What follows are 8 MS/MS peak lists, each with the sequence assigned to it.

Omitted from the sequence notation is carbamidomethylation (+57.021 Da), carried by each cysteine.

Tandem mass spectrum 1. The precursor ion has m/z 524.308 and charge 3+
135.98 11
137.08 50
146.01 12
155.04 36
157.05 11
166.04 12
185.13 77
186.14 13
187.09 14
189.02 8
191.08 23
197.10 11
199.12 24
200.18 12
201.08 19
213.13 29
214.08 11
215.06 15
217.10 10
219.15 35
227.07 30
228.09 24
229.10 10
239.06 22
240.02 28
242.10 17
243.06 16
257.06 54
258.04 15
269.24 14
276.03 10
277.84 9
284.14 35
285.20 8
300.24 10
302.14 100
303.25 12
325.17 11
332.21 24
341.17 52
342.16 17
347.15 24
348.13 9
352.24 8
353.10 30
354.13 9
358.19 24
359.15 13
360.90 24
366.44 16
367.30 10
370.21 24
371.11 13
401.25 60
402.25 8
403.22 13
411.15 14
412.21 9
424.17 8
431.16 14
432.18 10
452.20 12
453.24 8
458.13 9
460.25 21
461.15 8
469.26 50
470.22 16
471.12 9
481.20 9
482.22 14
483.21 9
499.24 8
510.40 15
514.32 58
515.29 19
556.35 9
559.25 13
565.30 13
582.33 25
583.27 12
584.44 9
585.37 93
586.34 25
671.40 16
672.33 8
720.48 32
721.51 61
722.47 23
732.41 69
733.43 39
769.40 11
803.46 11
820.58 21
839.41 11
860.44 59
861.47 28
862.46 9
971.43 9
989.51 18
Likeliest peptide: VIQQLEGAFALVFK[+8.0142]
Posterior probability: 99%
Calculated monoisotopic mass: 1569.9010 Da
Measured neutral mass: 1569.902 Da
Peak identities:
ion	m/z
y1-H2O	137.08
y1	155.04
a2	185.13
b2	213.13
y2-H2O	284.14
y2	302.14
b3	341.17
y3	401.25
b4-NH3	452.20
b4	469.26
b4 13C	470.22
y4	514.32
y4 13C	515.29
b5-NH3	565.30
b5	582.33
b5 13C	583.27
y5	585.37
y5 13C	586.34
y6	732.41
y6 13C	733.43
y7	803.46
b8	839.41
y8	860.44
y8 13C	861.47
y9	989.51

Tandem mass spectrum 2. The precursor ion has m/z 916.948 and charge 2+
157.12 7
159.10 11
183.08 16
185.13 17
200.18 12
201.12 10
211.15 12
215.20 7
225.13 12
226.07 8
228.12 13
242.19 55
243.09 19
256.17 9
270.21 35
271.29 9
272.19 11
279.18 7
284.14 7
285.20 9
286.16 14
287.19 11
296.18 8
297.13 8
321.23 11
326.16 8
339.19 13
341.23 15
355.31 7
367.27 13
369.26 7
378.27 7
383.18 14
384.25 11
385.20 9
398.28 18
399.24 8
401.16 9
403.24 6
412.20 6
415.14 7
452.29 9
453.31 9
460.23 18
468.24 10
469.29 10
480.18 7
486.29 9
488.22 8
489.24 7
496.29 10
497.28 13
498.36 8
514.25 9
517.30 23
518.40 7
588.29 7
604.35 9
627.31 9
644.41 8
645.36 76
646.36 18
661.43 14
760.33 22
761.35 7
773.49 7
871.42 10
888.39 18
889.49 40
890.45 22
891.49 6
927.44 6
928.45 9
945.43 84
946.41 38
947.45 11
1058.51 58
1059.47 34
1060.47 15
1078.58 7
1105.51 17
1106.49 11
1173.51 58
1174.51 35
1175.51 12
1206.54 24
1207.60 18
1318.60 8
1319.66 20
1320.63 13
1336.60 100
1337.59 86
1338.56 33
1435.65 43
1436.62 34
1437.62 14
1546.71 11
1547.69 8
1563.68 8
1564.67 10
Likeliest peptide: GVIQVYDLGQDGQGMSR[+10.0083]
Posterior probability: 99%
Calculated monoisotopic mass: 1831.8762 Da
Species: Homo sapiens
Measured neutral mass: 1831.881 Da
Peak identities:
ion	m/z
b2	157.12
y1	185.13
a3	242.19
b3	270.21
y2	272.19
b4	398.28
y3	403.24
y4	460.23
b5-NH3	480.18
b5	497.28
y5	588.29
y6-H2O	627.31
y6	645.36
y6 13C	646.36
y7	760.33
y7 13C	761.35
y14-H2O^2+	773.49
y8-NH3 or b8-NH3	871.42
y8	888.39
b9-NH3 or y9-NH3	928.45
y9	945.43
y9 13C	946.41
y10	1058.51
y10 13C	1059.47
y11	1173.51
y11 13C	1174.51
y12-H2O	1318.60
y12	1336.60
y12 13C	1337.59
y13	1435.65
y13 13C	1436.62
y14-NH3	1546.71
y14-NH3 13C	1547.69
y14	1563.68
y14 13C	1564.67

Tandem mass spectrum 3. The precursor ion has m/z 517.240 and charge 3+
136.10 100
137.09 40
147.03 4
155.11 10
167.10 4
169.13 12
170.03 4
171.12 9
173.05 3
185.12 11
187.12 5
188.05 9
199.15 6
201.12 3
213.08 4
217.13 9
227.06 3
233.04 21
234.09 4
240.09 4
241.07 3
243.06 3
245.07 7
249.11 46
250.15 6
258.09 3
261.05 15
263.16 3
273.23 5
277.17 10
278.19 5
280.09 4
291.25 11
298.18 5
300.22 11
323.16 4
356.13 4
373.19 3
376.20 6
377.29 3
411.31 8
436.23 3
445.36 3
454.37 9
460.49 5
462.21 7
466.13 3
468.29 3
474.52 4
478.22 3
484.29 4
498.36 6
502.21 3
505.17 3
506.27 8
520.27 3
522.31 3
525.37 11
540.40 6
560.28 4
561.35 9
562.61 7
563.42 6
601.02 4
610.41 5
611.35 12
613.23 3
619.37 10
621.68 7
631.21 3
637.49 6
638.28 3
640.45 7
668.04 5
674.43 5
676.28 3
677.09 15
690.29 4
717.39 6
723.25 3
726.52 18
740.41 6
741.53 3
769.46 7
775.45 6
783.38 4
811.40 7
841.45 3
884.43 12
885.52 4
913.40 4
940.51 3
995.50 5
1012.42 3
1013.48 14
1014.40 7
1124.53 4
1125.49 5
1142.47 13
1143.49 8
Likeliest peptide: YLMEEDEDAYK[+8.0142]K[+8.0142]
Posterior probability: 99%
Calculated monoisotopic mass: 1548.6989 Da
Species: Homo sapiens
Measured neutral mass: 1548.698 Da
Peak identities:
ion	m/z
Imm-Y	136.10
y1	155.11
a2	249.11
y2-H2O	273.23
b2	277.17
y2	291.25
y3	454.37
y4	525.37
y5	640.45
y6	769.46
y7	884.43
y7 13C	885.52
y8	1013.48
y8 13C	1014.40
y9	1142.47
y9 13C	1143.49

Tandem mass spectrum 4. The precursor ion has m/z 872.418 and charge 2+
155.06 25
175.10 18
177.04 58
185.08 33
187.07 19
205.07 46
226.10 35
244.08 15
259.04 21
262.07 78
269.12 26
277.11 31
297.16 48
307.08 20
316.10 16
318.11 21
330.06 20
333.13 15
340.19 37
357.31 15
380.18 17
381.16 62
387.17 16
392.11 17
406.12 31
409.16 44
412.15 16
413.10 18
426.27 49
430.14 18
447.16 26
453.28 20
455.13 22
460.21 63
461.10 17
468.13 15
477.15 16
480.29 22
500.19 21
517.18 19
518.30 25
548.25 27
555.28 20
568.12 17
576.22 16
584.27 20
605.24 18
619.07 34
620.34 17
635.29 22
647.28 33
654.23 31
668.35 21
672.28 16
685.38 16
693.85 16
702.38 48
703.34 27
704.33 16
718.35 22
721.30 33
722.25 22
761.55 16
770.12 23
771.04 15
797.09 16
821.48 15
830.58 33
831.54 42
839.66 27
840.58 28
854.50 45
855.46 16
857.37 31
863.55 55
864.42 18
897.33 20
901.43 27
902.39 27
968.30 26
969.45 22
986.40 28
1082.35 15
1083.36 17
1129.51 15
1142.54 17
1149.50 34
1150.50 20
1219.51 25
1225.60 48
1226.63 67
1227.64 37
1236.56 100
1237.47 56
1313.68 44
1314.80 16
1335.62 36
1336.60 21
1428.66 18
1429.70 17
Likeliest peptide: GFGFVSYEK[+8.0142]HEDANK[+8.0142]
Posterior probability: 99%
Calculated monoisotopic mass: 1742.8235 Da
Species: Homo sapiens
Measured neutral mass: 1742.821 Da
Peak identities:
ion	m/z
y1	155.06
a2	177.04
b2-H2O	187.07
b2	205.07
b3-H2O	244.08
b3	262.07
y2	269.12
y3	340.19
a4	381.16
b4	409.16
y4	455.13
a5	480.29
y5	584.27
y10^2+	619.07
y11^2+	668.35
y6	721.30
y7	857.37
precursor-H2O^2+	863.55
y8	986.40
b10-H2O	1142.54
y9	1149.50
y9 13C	1150.50
y10-NH3	1219.51
y10	1236.56
y10 13C	1237.47
y11	1335.62
y11 13C	1336.60

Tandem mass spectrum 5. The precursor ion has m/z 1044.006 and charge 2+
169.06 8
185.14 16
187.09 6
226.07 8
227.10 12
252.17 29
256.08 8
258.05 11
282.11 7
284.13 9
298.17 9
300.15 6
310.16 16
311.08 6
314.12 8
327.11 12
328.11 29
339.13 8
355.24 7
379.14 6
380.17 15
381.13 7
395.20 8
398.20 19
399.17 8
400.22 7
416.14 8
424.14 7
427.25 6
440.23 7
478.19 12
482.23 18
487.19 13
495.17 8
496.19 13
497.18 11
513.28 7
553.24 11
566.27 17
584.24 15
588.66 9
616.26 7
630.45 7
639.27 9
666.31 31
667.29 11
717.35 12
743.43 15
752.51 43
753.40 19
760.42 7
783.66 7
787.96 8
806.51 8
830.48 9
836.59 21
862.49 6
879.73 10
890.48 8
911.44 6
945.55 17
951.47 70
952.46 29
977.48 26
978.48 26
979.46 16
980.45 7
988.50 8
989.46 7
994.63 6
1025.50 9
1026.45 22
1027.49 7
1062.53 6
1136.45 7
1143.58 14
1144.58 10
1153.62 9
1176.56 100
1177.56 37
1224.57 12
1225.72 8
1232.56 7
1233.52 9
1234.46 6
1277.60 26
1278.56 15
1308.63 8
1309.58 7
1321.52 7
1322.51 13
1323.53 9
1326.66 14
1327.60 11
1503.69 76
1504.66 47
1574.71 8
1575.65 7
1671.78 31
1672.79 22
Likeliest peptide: EGAASPAPETPQPTSPETSPK[+8.0142]
Posterior probability: 99%
Calculated monoisotopic mass: 2085.9946 Da
Species: Homo sapiens
Measured neutral mass: 2085.997 Da
Peak identities:
ion	m/z
b2-H2O	169.06
b2	187.09
y2	252.17
b3	258.05
y3	339.13
b5-H2O	398.20
b5	416.14
y4	440.23
b6-H2O	495.17
b6-NH3	496.19
b6	513.28
b7-H2O	566.27
b7	584.24
y12^2+	639.27
y6	666.31
y6 13C	667.29
y14^2+	752.51
y15^2+	787.96
y16^2+	836.59
b10	911.44
y9	951.47
y9 13C	952.46
y10-NH3	1062.53
b12	1136.45
y11	1176.56
y11 13C	1177.56
b13	1233.52
b13 13C	1234.46
y12	1277.60
y12 13C	1278.56
y14	1503.69
y14 13C	1504.66
y15	1574.71
y15 13C	1575.65
y16	1671.78
y16 13C	1672.79

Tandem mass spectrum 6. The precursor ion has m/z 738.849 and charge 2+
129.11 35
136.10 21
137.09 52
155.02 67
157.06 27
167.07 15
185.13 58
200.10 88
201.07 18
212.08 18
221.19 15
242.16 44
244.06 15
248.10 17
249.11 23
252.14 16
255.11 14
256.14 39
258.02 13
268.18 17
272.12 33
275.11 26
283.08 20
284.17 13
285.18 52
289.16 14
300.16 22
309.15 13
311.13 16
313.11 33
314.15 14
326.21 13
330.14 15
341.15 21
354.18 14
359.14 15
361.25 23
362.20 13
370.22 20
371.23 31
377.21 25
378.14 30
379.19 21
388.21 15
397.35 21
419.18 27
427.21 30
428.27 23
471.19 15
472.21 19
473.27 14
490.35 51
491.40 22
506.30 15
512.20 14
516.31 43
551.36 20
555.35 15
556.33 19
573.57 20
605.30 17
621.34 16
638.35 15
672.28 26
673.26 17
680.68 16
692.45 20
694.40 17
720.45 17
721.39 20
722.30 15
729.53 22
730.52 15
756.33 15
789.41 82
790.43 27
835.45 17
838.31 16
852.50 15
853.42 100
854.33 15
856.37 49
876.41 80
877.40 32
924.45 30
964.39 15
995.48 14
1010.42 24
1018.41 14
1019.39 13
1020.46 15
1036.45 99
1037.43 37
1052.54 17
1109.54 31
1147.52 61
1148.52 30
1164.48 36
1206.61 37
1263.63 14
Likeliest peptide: AGALQCSPSDAYTK[+8.0142]
Posterior probability: 99%
Calculated monoisotopic mass: 1475.6806 Da
Species: Homo sapiens
Measured neutral mass: 1475.683 Da
Peak identities:
ion	m/z
b2	129.11
Imm-Y	136.10
y1-H2O	137.09
y1	155.02
b3	200.10
y2	256.14
a4	285.18
b4	313.11
y3	419.18
y4	490.35
y4 13C	491.40
y5	605.30
y6	692.45
y7	789.41
y7 13C	790.43
y8	876.41
y8 13C	877.40
y9-H2O	1018.41
y9	1036.45
y9 13C	1037.43
y10	1164.48

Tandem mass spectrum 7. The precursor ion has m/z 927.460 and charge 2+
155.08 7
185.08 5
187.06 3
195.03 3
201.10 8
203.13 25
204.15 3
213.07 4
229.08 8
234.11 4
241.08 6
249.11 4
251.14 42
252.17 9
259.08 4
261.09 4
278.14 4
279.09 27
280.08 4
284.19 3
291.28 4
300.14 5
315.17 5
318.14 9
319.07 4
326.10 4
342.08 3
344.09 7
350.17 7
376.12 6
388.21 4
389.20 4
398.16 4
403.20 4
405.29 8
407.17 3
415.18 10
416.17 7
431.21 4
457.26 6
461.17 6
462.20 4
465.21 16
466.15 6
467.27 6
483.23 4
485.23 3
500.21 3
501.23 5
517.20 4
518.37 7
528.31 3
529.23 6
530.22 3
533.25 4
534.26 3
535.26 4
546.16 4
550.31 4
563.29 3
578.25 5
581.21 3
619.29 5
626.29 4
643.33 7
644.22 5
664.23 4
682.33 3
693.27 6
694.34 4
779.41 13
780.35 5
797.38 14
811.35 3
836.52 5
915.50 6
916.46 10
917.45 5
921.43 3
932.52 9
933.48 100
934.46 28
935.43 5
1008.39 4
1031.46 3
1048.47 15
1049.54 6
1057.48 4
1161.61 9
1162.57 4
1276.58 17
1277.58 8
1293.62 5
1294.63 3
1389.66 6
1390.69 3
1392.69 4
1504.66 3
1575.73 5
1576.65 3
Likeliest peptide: FMADIDLDPGCTLNK[+8.0142]K[+8.0142]
Posterior probability: 99%
Calculated monoisotopic mass: 1852.9034 Da
Species: Homo sapiens
Measured neutral mass: 1852.905 Da
Peak identities:
ion	m/z
y1	155.08
a2	251.14
b2-H2O	261.09
b2	279.09
y2	291.28
b3	350.17
y3-NH3	388.21
y3	405.29
b4	465.21
b4 13C	466.15
y8^2+	467.27
y4	518.37
a5	550.31
b5	578.25
b6	693.27
y6	779.41
y6 13C	780.35
y7	836.52
y8-H2O	915.50
y8-NH3	916.46
y8-NH3 13C	917.45
b8	921.43
y8	933.48
y8 13C	934.46
y9-NH3	1031.46
y9	1048.47
y9 13C	1049.54
b10-H2O	1057.48
y10	1161.61
y10 13C	1162.57
y11	1276.58
y11 13C	1277.58
y12	1389.66
y12 13C	1390.69
y13	1504.66
y14	1575.73
y14 13C	1576.65

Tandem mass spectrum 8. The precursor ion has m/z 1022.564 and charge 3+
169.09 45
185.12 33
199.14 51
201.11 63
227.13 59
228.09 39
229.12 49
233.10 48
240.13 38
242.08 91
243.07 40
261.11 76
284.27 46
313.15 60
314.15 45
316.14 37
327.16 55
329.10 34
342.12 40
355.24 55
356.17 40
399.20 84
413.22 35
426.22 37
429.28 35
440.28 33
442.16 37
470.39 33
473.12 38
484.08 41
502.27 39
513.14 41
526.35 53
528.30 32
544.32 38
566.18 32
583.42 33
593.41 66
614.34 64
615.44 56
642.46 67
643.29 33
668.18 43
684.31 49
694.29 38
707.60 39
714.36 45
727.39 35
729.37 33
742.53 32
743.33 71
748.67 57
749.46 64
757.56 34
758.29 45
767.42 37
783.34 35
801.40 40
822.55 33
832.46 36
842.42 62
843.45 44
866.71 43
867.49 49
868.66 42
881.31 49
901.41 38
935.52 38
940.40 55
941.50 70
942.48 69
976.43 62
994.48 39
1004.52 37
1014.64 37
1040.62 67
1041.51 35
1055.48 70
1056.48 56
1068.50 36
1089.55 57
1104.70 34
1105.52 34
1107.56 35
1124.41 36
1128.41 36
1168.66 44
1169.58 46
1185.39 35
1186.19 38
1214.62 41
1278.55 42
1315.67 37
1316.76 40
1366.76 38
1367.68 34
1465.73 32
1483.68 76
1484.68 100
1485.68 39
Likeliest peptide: FLLQLVSPAAILDNSPAFLNVVETNPFK[+8.0142]
Posterior probability: 99%
Calculated monoisotopic mass: 3064.6729 Da
Species: Homo sapiens
Measured neutral mass: 3064.670 Da
Peak identities:
ion	m/z
a2	233.10
b2	261.11
y3	399.20
b4	502.27
y4	513.14
y5	614.34
b6	714.36
y6	743.33
b14^2+	748.67
b7	801.40
y7	842.42
y8	941.50
b10	1040.62
b10 13C	1041.51
y9	1055.48
y9 13C	1056.48
y10	1168.66
y11	1315.67
y13	1483.68

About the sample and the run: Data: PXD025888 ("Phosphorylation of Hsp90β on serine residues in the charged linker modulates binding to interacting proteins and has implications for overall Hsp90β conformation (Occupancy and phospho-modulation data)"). The sample was taken from Homo sapiens. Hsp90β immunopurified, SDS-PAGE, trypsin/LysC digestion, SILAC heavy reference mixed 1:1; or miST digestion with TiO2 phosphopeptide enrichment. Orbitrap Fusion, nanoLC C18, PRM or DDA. The experiment used Orbitrap Fusion as its mass spectrometer. Fragments were measured at unit resolution, so match them within 0.5 m/z.